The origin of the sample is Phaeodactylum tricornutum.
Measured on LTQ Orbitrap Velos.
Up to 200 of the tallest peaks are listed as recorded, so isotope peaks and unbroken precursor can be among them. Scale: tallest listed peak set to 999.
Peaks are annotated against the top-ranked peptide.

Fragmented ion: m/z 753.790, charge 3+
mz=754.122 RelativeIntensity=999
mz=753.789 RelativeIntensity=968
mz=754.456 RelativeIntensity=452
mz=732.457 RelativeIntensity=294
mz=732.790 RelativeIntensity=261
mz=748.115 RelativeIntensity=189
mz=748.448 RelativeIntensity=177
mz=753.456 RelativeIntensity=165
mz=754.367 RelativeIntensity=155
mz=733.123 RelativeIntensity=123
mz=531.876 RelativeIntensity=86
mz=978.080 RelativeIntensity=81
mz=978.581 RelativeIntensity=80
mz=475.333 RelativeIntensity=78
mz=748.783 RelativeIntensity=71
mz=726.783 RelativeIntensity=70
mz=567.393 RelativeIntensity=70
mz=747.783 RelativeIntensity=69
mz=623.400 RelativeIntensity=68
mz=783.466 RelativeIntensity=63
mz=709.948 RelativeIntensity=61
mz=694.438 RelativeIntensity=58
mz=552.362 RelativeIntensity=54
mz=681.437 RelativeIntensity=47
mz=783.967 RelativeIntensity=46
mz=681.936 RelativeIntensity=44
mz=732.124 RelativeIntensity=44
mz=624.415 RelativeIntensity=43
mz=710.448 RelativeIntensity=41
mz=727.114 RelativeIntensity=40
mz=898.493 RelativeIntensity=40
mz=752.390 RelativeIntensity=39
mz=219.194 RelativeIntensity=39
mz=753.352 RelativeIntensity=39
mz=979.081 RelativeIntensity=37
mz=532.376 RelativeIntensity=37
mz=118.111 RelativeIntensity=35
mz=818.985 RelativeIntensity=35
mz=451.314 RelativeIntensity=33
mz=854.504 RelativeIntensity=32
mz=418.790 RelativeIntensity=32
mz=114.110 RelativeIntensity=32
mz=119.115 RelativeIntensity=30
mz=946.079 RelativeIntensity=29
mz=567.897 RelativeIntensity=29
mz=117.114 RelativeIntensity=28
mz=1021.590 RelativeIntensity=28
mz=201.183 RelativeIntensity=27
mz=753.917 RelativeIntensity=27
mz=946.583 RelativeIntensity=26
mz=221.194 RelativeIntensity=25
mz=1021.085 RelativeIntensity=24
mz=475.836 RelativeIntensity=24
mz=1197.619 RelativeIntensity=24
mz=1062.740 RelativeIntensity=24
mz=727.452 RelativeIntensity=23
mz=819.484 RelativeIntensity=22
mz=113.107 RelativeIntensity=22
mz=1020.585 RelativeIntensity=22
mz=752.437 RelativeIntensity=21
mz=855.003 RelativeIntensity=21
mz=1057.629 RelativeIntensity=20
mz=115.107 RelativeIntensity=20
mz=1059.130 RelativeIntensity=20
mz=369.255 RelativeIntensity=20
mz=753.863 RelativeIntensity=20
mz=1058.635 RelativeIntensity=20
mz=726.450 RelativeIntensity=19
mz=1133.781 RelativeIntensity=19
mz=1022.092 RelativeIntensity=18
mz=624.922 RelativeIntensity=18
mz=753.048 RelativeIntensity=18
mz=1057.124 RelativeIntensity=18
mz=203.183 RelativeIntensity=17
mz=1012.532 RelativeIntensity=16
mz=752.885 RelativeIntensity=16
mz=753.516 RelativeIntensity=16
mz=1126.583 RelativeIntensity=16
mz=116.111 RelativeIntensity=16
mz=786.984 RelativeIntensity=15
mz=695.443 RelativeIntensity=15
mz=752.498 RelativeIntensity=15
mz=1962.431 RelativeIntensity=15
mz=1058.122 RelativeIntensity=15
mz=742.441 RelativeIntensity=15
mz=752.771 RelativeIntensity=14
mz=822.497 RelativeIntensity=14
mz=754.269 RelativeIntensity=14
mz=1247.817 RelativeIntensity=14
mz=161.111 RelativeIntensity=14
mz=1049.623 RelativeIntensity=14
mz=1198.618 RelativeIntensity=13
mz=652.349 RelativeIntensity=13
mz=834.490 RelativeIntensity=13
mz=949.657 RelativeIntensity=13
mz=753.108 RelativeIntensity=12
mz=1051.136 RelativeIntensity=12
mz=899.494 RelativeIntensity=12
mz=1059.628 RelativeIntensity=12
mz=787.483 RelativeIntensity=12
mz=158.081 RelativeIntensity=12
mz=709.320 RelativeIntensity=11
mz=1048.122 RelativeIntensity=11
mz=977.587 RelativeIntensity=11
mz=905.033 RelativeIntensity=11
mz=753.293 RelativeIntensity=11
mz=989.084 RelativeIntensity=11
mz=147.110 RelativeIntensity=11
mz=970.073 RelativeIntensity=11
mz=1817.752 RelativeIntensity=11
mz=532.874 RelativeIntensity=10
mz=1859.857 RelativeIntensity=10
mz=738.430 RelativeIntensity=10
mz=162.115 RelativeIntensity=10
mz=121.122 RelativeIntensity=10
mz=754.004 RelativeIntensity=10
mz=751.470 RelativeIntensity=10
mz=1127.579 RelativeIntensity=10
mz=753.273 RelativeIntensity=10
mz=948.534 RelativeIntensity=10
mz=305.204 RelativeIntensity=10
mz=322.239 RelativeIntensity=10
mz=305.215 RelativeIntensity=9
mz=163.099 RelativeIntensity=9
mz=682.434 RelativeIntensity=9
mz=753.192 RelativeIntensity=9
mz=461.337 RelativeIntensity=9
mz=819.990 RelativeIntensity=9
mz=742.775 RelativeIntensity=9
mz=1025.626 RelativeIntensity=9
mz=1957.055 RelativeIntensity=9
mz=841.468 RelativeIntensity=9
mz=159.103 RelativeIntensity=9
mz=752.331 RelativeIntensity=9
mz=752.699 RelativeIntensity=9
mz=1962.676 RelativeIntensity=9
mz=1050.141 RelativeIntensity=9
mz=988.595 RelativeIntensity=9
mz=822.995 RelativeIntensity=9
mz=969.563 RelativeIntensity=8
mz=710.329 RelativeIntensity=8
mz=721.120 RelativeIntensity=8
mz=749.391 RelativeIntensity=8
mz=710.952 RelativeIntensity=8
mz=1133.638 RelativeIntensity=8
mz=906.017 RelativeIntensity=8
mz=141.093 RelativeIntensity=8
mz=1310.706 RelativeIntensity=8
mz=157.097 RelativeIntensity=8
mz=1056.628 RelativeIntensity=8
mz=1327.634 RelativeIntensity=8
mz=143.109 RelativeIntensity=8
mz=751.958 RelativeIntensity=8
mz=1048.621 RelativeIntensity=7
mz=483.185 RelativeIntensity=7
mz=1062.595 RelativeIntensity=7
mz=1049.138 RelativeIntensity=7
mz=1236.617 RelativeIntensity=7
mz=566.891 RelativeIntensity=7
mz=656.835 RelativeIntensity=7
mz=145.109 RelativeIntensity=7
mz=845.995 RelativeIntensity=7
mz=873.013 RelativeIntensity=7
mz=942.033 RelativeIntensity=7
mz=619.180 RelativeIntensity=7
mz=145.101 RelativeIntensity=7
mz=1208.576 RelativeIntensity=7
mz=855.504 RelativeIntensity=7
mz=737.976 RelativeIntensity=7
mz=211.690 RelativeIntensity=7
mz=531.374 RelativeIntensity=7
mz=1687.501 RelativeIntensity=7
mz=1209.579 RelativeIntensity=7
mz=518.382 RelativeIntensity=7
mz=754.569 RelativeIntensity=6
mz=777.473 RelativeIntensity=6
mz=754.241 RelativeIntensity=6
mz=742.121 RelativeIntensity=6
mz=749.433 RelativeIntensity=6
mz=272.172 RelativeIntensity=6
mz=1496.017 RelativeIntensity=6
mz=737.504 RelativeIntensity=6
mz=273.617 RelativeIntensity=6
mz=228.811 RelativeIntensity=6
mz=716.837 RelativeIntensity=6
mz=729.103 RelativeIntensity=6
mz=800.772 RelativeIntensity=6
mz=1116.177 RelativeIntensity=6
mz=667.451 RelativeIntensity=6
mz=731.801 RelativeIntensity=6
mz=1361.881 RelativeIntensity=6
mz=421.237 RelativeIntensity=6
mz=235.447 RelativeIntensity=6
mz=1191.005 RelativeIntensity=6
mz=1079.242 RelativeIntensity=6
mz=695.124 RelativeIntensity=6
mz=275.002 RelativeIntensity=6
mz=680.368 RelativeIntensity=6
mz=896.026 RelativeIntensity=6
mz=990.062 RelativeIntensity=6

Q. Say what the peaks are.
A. 451.314 y1 | 552.362 y2 | 623.400 y3 | 694.438 y4 | 841.468 y5 | 421.237 y5 2+ | 898.493 y6 | 1012.532 y7 | 1126.583 y8 | 1197.619 y9 | 1310.706 y10 | 737.504 b1 | 369.255 b1 2+ | 418.790 b2 2+ | 949.657 b3 | 475.333 b3 2+ | 1062.740 b4 | 531.876 b4 2+ | 1133.781 b5 | 567.393 b5 2+ | 1247.817 b6 | 624.415 b6 2+ | 1361.881 b7 | 681.437 b7 2+ | 709.948 b8 2+ | 783.466 b9 2+ | 818.985 b10 2+ | 854.504 b11 2+ | 905.033 b12 2+ | 777.473 y5-CH4SO | 834.490 y6-CH4SO | 948.534 y7-CH4SO | 845.995 b11-NH3 2+ | 896.026 b12-H2O 2+ | 732.457 parent-CH4SO 3+ | 747.783 parent-H2O 3+ | 748.115 parent-NH3 3+ | 753.789 parent 3+ | 305.215 cleaved tag | 113.107 reporter | 114.110 reporter | 115.107 reporter | 116.111 reporter | 117.114 reporter | 118.111 reporter | 119.115 reporter | 121.122 reporter | 475.836 b3 2+ isotope | 532.376 b4 2+ isotope | 532.874 b4 2+ 2nd isotope | 567.897 b5 2+ isotope | 624.922 b6 2+ isotope | 681.936 b7 2+ isotope | 682.434 b7 2+ 2nd isotope | 695.443 y4 isotope | 710.448 b8 2+ isotope | 710.952 b8 2+ 2nd isotope | 732.790 parent-CH4SO 3+ isotope | 733.123 parent-CH4SO 3+ 2nd isotope | 748.448 parent-NH3 3+ isotope | 748.783 parent-NH3 3+ 2nd isotope | 783.967 b9 2+ isotope | 819.484 b10 2+ isotope | 819.990 b10 2+ 2nd isotope | 855.003 b11 2+ isotope | 855.504 b11 2+ 2nd isotope | 899.494 y6 isotope | 1127.579 y8 isotope | 1198.618 y9 isotope

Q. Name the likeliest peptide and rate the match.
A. [iTRAQ8plex]-K[iTRAQ8plex]VLIANNGM[Oxidation]AATK[iTRAQ8plex] (confidence 99%)

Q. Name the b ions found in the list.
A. b1, b2, b3, b4, b5, b6, b7, b8, b9, b10, b11 and b12.

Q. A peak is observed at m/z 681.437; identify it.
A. The signal at m/z 681.437 is annotated b7 2+: the first 7 residues (KVLIANN), charge 2+.